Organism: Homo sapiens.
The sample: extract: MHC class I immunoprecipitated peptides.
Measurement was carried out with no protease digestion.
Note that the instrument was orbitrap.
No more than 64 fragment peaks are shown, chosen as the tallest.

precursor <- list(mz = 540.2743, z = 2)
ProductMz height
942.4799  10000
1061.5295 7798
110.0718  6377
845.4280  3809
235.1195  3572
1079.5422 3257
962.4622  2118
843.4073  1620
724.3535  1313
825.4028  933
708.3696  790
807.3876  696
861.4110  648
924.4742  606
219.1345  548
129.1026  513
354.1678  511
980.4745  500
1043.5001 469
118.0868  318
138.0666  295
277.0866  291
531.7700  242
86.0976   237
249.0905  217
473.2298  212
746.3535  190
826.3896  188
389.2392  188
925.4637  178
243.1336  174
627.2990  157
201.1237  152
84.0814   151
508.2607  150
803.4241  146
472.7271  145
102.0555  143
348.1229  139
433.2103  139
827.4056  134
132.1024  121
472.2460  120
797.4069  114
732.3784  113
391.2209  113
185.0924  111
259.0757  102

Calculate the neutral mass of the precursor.
1078.534 Da = 2 × (m/z − 1.00728).

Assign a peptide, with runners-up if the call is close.
HPHRGFETV
Estimated confidence: 99%

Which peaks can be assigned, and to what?
102.0555: E immonium
110.0718: H immonium
118.0868: y1
201.1237: y2-H2O
219.1345: y2
235.1195: b2
354.1678: b3-H2O
391.2209: int. PHR
472.7271: b8-H2O 2+
708.3696: y6
724.3535: int. PHRGFE
843.4073: b7-H2O
845.4280: y7
861.4110: b7
924.4742: y8-H2O
925.4637: y8-NH3
942.4799: y8
962.4622: b8
1079.5422: parent